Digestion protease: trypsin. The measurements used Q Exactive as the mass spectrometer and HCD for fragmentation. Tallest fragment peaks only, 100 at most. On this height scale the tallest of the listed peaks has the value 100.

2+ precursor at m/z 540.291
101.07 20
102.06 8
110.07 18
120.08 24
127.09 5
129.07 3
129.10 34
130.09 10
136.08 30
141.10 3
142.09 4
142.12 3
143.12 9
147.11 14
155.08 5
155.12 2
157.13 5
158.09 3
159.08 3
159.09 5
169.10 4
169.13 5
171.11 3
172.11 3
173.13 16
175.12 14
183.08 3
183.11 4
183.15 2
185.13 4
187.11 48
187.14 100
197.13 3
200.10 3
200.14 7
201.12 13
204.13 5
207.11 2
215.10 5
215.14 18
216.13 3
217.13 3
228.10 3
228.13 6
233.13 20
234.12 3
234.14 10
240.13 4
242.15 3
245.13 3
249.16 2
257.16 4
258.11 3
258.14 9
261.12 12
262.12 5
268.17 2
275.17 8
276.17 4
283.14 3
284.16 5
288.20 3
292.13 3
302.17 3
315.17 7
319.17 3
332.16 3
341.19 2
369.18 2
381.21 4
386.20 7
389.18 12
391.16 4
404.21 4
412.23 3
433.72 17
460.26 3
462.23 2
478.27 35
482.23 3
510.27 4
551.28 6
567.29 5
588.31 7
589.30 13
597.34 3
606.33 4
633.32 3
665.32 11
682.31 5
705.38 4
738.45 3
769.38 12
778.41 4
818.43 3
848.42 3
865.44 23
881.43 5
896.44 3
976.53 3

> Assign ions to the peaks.
| m/z | ion |
|---|---|
| 187.14 | a2 |
| 129.10 | y1-H2O |
| 120.08 | imm F |
| 865.44 | y7 |
| 101.07 | imm Q |
| 215.14 | b2 |
| 147.11 | y1 |
| 665.32 | y5 |
| 130.09 | y1-NH3 |
| 258.14 | y2-NH3 |
| 102.06 | imm E |
| 275.17 | y2 |
| 315.17 | internal SIN |
| 386.20 | y3-H2O |
| 551.28 | y4 |
| 284.16 | b3-H2O |
| 257.16 | y2-H2O |
| 778.41 | y6 |
| 404.21 | y3 |
| 302.17 | b3 |
| 197.13 | b2-H2O |
| 462.23 | internal SINF |

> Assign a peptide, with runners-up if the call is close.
{"TLSINFEQK": "99%"}

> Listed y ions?
y1, y2, y3, y4, y5, y6 and y7.